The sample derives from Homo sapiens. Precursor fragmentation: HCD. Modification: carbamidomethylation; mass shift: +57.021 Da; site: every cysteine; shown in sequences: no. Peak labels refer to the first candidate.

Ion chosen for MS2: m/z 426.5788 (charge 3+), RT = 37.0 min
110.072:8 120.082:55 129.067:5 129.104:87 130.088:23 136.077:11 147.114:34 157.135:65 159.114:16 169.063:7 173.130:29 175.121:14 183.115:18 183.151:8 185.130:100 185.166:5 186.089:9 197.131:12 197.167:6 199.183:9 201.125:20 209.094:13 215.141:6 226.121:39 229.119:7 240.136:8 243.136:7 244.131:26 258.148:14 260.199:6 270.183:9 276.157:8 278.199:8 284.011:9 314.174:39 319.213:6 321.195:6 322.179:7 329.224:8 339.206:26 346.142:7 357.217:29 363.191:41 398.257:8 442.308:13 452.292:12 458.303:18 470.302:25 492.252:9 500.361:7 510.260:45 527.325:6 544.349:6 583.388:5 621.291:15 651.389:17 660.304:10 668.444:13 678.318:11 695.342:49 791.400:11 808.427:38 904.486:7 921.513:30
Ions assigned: 147.114 = y1 +K; 276.157 = y2 +E; 363.191 = y3 +S; 510.260 = y4 +F; 695.342 = y6 +GQ; 808.427 = y7 +L; 921.513 = y8 +L; 229.119 = b2 +VQ(+0.98); 357.217 = b3 +K; 470.302 = b4 +L; 583.388 = b5 +L; 129.104 = y1-18; 130.088 = y1-17; 258.148 = y2-18; 492.252 = y4-18; 621.291 = y5-17; 678.318 = y6-17; 791.400 = y7-17; 904.486 = y8-17; 339.206 = b3-18; 452.292 = b4-18; 201.125 = a2; 329.224 = a3; 442.308 = a4; 186.089 = int. GQ; 120.082 = immonium F
Interpretation: VQ(+0.98)KLLGQFSEK - confident
Modifications: deamidation on Q2 | Formula: C58H96N14O18 | Theoretical neutral mass: 1276.7027 Da | Precursor error: +9.3 ppm | Bond coverage: 8 of 10 | Species: Homo sapiens | Residues whose order the peaks leave open: V1-Q2, G6-Q7